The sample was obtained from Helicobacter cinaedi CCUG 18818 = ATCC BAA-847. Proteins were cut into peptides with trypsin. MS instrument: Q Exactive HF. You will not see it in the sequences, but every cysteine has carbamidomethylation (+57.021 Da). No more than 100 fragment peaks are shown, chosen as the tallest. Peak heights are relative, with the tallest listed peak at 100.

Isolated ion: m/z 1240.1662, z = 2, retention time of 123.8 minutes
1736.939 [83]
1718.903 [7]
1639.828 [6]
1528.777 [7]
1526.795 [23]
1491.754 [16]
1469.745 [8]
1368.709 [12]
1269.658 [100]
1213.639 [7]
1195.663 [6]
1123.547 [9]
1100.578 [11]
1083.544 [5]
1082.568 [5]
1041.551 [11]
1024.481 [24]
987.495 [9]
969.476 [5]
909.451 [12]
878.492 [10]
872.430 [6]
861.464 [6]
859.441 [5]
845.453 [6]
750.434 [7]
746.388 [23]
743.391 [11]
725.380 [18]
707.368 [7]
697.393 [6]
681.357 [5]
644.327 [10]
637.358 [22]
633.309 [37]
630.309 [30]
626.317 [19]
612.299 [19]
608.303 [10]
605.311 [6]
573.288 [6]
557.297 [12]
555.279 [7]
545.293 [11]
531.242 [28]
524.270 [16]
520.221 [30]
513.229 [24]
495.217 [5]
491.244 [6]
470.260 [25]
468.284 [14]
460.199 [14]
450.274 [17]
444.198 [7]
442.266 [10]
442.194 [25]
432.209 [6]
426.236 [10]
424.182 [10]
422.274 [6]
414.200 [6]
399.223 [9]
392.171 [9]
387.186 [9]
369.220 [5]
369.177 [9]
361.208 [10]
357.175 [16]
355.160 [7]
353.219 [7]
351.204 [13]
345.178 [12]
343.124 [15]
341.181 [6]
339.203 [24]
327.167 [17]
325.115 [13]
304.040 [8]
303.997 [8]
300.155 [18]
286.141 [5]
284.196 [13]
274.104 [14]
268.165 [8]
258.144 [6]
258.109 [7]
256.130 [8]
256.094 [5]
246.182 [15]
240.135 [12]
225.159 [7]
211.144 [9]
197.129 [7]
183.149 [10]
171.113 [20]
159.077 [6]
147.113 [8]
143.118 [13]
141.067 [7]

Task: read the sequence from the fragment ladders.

Charge 2+ and m/z 1240.1662 put the neutral mass of the precursor at 2478.318 Da.

Starting from water plus a proton (19.018), the y series reads from the C-terminus:
y1 147.113: +128.095 = K
y2 246.182: +99.069 = V
y3 361.208: +115.026 = D
y4 524.270: +163.062 = Y
y5 637.358: +113.088 = L/I
y6 750.434: +113.076 = L/I
y7 878.492: +128.058 = Q
y8 1041.551: +163.059 = Y
y10 1269.658: +228.107 = a mass that would fit D + L/I, or E + V, or M + P
y11 1368.709: +99.051 = V
y12 1469.745: +101.036 = T
MH+ exceeds the last y ion by 1009.58, corresponding to a gap that this step does not resolve

The b ions, taken from the N-terminus, build up from a proton (1.007):
b2 171.113: +170.106 = a mass that would fit A + V, or G + L/I
b3 284.196: +113.083 = L/I
b4 399.223: +115.027 = maybe D
b5 470.260: +71.037 = A
b6 557.297: +87.037 = S
b7 644.327: +87.030 = S
b8 743.391: +99.064 = V

Given the precursor mass, the b ion at 743.391 and the y ion at 1469.745 break bonds that are 267.20 apart: a gap that this step does not resolve

Sequence with mass gaps: [gap 170.106]L[gap 115.027]ASSV[gap 267.20]TV[gap 228.107]YQLLYDVK. I and L are not distinguished.

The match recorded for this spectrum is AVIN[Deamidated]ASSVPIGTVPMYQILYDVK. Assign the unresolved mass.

The gap of 170.106 is AV, calculated 170.106.
The gap of 115.027 is N[Deamidated], calculated 115.027.
The gap of 267.20 is PIG, calculated 267.158.
The gap of 228.107 is PM, calculated 228.093.
The whole peptide comes to 2478.308 Da, against 2478.318 measured.

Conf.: confident, 99%
Interpreted peaks: a2+ (143.12); y1+ (147.11); b2+ (171.11); int(GTV-H2O) (240.14); y2+ (246.18); int(N[Deamidated]AS-H2O) (256.09); int(GTV) (258.14); int(PIG) (268.17); int(N[Deamidated]AS) (274.10); b3+ (284.20); int(IN[Deamidated]A) (300.16); int(ASSV) (345.18); y3+ (361.21); int(IN[Deamidated]AS) (387.19); b4+ (399.22); a5+ (442.27); int(PIGTV) (468.28); b5+ (470.26); int(PMYQ) (520.22); y4+ (524.27); b6+ (557.30); b7-H2O+ (626.32); int(PMYQI) (633.31); y5+ (637.36); b7+ (644.33); b8-H2O+ (725.38); b8+ (743.39); int(PMYQIL) (746.39); y6+ (750.43); y7-NH3+ (861.46); y7+ (878.49); y8+ (1041.55); y10+ (1269.66); y11+ (1368.71); y12+ (1469.75); y13+ (1526.80); y15-H2O+ (1718.90); y15+ (1736.94)